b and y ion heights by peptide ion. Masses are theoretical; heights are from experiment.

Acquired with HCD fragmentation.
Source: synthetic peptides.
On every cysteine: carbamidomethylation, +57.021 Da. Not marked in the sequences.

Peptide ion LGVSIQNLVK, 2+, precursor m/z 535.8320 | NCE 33
957.573 = 4711 [y(9)+]
924.551 = 73 [b(9)+]
900.551 = 1423 [y(8)+]
825.483 = 130 [b(8)+]
801.483 = 9999 [y(7)+]
714.451 = 2440 [y(6)+]
712.399 = 247 [b(7)+]
601.367 = 2614 [y(5)+]
473.308 = 1142 [y(4)+]
450.779 = 484 [y(8)++]
401.245 = 179 [y(7)++]
359.265 = 461 [y(3)+]
357.729 = 237 [y(6)++]
357.213 = 521 [b(4)+]
301.187 = 28 [y(5)++]
270.181 = 893 [b(3)+]
246.181 = 712 [y(2)+]
171.113 = 2558 [b(2)+]
147.113 = 1444 [y(1)+]

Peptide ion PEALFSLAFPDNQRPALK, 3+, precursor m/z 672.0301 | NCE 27
1456.791 = 205 [y(13)+]
1256.675 = 934 [y(11)+]
1185.637 = 1490 [y(10)+]
1038.569 = 7812 [y(9)+]
976.514 = 364 [b(9)+]
959.015 = 3813 [y(17)++]
941.516 = 801 [y(8)+]
934.489 = 330 [b(17)++]
894.494 = 9945 [y(16)++]
877.947 = 306 [b(16)++]
858.975 = 3293 [y(15)++]
829.445 = 1953 [b(8)+]
826.489 = 851 [y(7)+]
802.433 = 9999 [y(14)++]
793.902 = 487 [b(14)++]
758.408 = 1592 [b(7)+]
728.899 = 6957 [y(13)++]
712.446 = 400 [y(6)+]
685.383 = 2189 [y(12)++]
645.324 = 1180 [b(6)+]
628.841 = 3205 [y(11)++]
593.322 = 4599 [y(10)++]
558.292 = 1346 [b(5)+]
519.788 = 7646 [y(9)++]
471.262 = 240 [y(8)++]
428.287 = 1012 [y(4)+]
413.748 = 1341 [y(7)++]
411.224 = 3567 [b(4)+]
298.140 = 7509 [b(3)+]
260.197 = 335 [y(2)+]
227.103 = 6479 [b(2)+]
147.113 = 1311 [y(1)+]

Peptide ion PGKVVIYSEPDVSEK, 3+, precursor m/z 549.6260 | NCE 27
1053.474 = 1588 [y(9)+]
973.535 = 724 [b(9)+]
890.410 = 4345 [y(8)+]
844.493 = 464 [b(8)+]
803.378 = 1258 [y(7)+]
775.409 = 349 [y(14)++]
757.461 = 886 [b(7)+]
674.336 = 9999 [y(6)+]
594.397 = 1588 [b(6)+]
593.311 = 179 [b(11)++]
583.782 = 48 [y(10)++]
577.283 = 649 [y(5)+]
527.240 = 622 [y(9)++]
487.271 = 1045 [b(9)++]
481.313 = 1061 [b(5)+]
462.256 = 1075 [y(4)+]
445.709 = 68 [y(8)++]
422.750 = 250 [b(8)++]
402.193 = 47 [y(7)++]
382.245 = 461 [b(4)+]
379.234 = 636 [b(7)++]
363.187 = 802 [y(3)+]
337.671 = 3664 [y(6)++]
297.702 = 688 [b(6)++]
283.176 = 567 [b(3)+]
276.155 = 156 [y(2)+]
241.160 = 55 [b(5)++]
155.081 = 47 [b(2)+]
147.113 = 282 [y(1)+]

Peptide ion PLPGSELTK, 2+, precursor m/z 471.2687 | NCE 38
844.477 = 756 [y(8)+]
731.393 = 9999 [y(7)+]
634.341 = 2954 [y(6)+]
577.319 = 743 [y(5)+]
490.287 = 534 [y(4)+]
366.200 = 3921 [y(7)++]
361.245 = 1500 [y(3)+]
248.160 = 1843 [y(2)+]
211.144 = 3303 [b(2)+]
147.113 = 3152 [y(1)+]

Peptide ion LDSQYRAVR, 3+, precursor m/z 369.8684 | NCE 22
497.757 = 9999 [y(8)++]
467.243 = 13 [b(8)++]
440.243 = 5444 [y(7)++]
396.727 = 126 [y(6)++]
345.224 = 34 [y(3)+]
332.698 = 119 [y(5)++]
316.150 = 9 [b(3)+]
274.187 = 10 [y(2)+]
251.166 = 20 [y(4)++]
229.118 = 442 [b(2)+]
175.119 = 99 [y(1)+]

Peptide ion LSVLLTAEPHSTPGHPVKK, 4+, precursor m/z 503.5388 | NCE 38
1184.653 = 2314 [y(11)+]
1087.601 = 1394 [y(10)+]
950.542 = 4528 [y(9)+]
863.510 = 1858 [y(8)+]
856.478 = 745 [y(16)++]
799.936 = 2093 [y(15)++]
762.462 = 4604 [y(7)+]
743.394 = 6074 [y(14)++]
692.870 = 2558 [y(13)++]
665.409 = 569 [y(6)+]
657.352 = 873 [y(12)++]
592.830 = 9999 [y(11)++]
574.819 = 626 [b(11)++]
544.304 = 3503 [y(10)++]
471.329 = 6933 [y(4)+]
413.276 = 714 [b(4)+]
395.556 = 566 [y(11)+++]
381.735 = 698 [y(7)++]
374.276 = 615 [y(3)+]
300.192 = 3530 [b(3)+]
275.208 = 4299 [y(2)+]
236.168 = 520 [y(4)++]
201.123 = 5439 [b(2)+]
147.113 = 3950 [y(1)+]

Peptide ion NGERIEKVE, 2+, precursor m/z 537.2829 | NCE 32
959.516 = 709 [y(8)+]
926.505 = 1216 [b(8)+]
827.437 = 9999 [b(7)+]
699.342 = 4699 [b(6)+]
570.299 = 809 [b(5)+]
463.756 = 8280 [b(8)++]
457.215 = 742 [b(4)+]
414.222 = 1930 [b(7)++]
375.224 = 637 [y(3)+]
247.129 = 3405 [y(2)+]
172.072 = 551 [b(2)+]
148.060 = 4814 [y(1)+]

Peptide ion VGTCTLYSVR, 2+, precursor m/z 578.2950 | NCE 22
1056.514 = 3864 [y(9)+]
999.493 = 1534 [y(8)+]
981.471 = 388 [b(9)+]
898.445 = 5761 [y(7)+]
882.403 = 292 [b(8)+]
795.371 = 1262 [b(7)+]
738.414 = 7177 [y(6)+]
637.367 = 4917 [y(5)+]
632.307 = 1512 [b(6)+]
528.761 = 2514 [y(9)++]
524.283 = 9574 [y(4)+]
519.223 = 613 [b(5)+]
500.250 = 9999 [y(8)++]
449.726 = 2800 [y(7)++]
418.175 = 1544 [b(4)+]
361.219 = 4763 [y(3)+]
274.187 = 1025 [y(2)+]
258.145 = 3413 [b(3)+]
175.119 = 2191 [y(1)+]
157.097 = 1509 [b(2)+]

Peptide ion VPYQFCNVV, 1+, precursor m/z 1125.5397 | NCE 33
909.392 = 6513 [b(7)+]
635.319 = 3403 [b(5)+]
488.250 = 9999 [b(4)+]
360.192 = 3545 [b(3)+]
197.128 = 5175 [b(2)+]